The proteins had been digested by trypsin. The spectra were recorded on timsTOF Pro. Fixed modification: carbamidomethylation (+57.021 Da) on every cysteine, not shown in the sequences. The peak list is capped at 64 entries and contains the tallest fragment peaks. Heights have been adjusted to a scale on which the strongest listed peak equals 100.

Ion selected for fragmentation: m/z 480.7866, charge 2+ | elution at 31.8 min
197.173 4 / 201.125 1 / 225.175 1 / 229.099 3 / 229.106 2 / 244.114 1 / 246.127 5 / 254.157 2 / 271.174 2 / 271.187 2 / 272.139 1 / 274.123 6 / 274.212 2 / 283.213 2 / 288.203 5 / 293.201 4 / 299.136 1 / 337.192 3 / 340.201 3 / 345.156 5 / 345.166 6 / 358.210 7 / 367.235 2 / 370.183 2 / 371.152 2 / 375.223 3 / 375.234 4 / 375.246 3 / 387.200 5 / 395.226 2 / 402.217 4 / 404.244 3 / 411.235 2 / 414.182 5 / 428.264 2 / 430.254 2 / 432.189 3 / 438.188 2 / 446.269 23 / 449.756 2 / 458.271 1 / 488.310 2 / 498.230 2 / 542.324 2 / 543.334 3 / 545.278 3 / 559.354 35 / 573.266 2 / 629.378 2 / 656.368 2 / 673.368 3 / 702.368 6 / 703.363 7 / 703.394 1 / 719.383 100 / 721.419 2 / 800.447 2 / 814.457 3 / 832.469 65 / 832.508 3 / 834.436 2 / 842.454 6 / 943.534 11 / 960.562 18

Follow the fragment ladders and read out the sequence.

Precursor at m/z 480.7866 and 2+, hence neutral mass 959.559 Da.

y ions read from the C-terminal end; the starting point is water plus a proton (19.018):
y2 288.203: +269.185 = possibly L/I + R
y3 375.234: +87.031 = S
y4 446.269: +71.035 = A
y5 559.354: +113.085 = L/I
y6 719.383: +160.029 = C(+57.02)
y7 832.469: +113.086 = L/I
Subtract the last y ion from the whole peptide (MH+): 128.10 = K

Starting from a proton (1.007), the b series reads from the N-terminus:
b(n) 402.217: +401.210 = a stretch that the mass alone does not identify
b(n) 673.368: +271.151 = a stretch that the mass alone does not identify
Between the last b ion and the whole peptide (MH+ - H2O): 269.19 = possibly L/I + R

Reading, N- to C-terminus: KLCLAS{269.185} (unresolved stretches are given as masses). Read L as L or I.

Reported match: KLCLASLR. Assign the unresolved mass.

LR weighs 269.185, for the gap of 269.185.
Its calculated mass is 959.559 Da, and the precursor gives 959.559.

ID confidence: 0.99
Peak identities: 246.127: internal LC-28, 271.174: y2-17, 274.123: internal LC, 288.203: y2, 337.192: b6^2, 345.156: internal CLA, 358.210: y3-17, 375.234: y3, 402.217: b3, 428.264: y4-18, 432.189: internal CLAS, 446.269: y4, 542.324: y5-17, 559.354: y5, 673.368: b6, 702.368: y6-17, 719.383: y6, 814.457: y7-18, 832.469: y7, 960.562: prec